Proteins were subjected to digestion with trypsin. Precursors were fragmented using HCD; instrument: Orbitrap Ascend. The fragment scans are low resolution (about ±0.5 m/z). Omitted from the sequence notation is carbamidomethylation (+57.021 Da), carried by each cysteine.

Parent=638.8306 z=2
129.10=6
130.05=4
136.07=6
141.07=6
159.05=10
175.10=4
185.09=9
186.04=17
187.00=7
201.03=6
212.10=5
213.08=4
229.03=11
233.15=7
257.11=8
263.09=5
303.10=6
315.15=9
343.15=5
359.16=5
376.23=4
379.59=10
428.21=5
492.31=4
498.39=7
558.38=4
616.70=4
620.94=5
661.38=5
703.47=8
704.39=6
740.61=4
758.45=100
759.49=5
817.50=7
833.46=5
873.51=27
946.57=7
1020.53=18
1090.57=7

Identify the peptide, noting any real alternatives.
AGGAFDPYTLVR(+10.01)
Confidence in the match: 0.99

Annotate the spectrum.
129.10: b2, 136.07: immonium Y, 185.09: y1, 186.04: b3, 229.03: a4, 257.11: b4, 376.23: a5, 379.59: y6(2+), 428.21: y7-H2O(2+), 498.39: y4, 661.38: y5, 758.45: y6, 759.49: y6 M+1, 873.51: y7, 1020.53: y8

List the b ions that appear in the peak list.
b2, b3 and b4.

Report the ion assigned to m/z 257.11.
You are looking at b4 at m/z 257.11, which corresponds to the first 4 residues (AGGA), charge 1+.